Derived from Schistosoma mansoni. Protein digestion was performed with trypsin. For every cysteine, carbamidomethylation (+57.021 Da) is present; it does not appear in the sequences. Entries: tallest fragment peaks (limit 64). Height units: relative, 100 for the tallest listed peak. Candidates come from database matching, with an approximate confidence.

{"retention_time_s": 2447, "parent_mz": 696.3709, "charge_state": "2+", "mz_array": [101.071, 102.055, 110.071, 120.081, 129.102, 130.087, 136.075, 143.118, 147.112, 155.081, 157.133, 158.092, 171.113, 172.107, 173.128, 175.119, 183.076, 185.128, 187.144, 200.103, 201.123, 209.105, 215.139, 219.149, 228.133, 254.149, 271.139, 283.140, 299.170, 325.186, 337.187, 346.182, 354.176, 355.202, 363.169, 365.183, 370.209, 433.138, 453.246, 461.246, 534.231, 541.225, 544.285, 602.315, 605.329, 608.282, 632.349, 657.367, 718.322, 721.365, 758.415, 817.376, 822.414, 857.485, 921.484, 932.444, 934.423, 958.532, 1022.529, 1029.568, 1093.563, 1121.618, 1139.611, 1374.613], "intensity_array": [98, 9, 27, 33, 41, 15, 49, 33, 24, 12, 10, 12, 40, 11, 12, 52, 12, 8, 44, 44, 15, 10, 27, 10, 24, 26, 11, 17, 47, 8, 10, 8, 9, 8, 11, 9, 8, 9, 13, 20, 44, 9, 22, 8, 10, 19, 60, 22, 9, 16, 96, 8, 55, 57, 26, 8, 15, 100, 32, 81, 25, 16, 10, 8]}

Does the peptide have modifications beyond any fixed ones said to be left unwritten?
Yes. To be listed: oxidation on M9.

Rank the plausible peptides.
VAQATVTIM(ox)NTAR
Posterior probability: 0.99

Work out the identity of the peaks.
y1 175.119; y4 461.246; y5 608.282; y6 721.365; y7 822.414; y8 921.484; y9 1022.529; y10 1093.563; b2 171.113; b3 299.170; b4 370.209; y1-NH3 158.092; y5-CH4SO 544.285; y6-CH4SO 657.367; y7-CH4SO 758.415; y8-CH4SO 857.485; y9-CH4SO 958.532; y10-CH4SO 1029.568; y11-H2O²⁺ 602.315; b5-H2O 453.246; a2 143.118; int AQA 271.139; imm Q 101.071

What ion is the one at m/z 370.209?
That's b4 at m/z 370.209, in other words the first 4 residues (VAQA), charge 1+.

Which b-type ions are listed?
b2, b3 and b4.

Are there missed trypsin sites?
Zero missed sites.